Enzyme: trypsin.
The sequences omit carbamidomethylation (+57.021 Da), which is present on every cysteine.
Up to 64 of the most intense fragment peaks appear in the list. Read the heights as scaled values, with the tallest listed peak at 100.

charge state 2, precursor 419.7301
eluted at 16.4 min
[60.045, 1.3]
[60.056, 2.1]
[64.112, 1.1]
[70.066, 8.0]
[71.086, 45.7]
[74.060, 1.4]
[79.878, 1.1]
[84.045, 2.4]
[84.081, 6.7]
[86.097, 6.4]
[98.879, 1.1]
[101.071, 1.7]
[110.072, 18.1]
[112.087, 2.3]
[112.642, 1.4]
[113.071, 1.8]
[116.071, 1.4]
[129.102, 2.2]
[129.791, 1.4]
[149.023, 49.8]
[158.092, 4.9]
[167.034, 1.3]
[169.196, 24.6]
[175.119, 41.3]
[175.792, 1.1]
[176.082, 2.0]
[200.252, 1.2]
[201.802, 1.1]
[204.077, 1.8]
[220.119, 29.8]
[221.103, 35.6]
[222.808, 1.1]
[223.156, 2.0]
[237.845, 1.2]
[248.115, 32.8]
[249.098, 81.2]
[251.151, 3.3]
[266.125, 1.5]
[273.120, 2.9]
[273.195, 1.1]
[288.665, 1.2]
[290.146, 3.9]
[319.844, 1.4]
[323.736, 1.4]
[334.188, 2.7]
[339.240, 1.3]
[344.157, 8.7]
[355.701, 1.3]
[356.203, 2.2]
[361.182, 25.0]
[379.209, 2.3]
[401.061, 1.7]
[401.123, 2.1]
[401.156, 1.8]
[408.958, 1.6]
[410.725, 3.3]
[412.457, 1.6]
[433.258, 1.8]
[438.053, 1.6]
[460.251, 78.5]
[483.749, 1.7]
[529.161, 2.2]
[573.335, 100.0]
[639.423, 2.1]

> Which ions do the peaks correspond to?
{"Q-NH3 immonium": 84.045, "L/I immonium": 86.097, "a1+": 101.071, "H immonium": 110.072, "R-NH3 immonium": 112.087, "y1-NH3+": 158.092, "y1+": 175.119, "int. HI-CO": 223.156, "b2-H2O+": 248.115, "b2-NH3+": 249.098, "int. HI": 251.151, "b2+": 266.125, "y2-NH3+": 273.120, "y2+": 290.146, "y3-NH3+": 344.157, "y6++": 355.701, "y3+": 361.182, "b3+": 379.209, "prec-H2O++": 410.725, "y4+": 460.251, "y5+": 573.335}

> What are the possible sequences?
  QHIVADR	99%

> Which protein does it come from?
Aquaporin-9 (A0A5K4F7U6), residues 12 to 18; the same sequence is also encoded elsewhere (other genes: 1).

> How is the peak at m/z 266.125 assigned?
The ion at m/z 266.125 is b2+, corresponding to the first 2 residues (QH), charge 1+.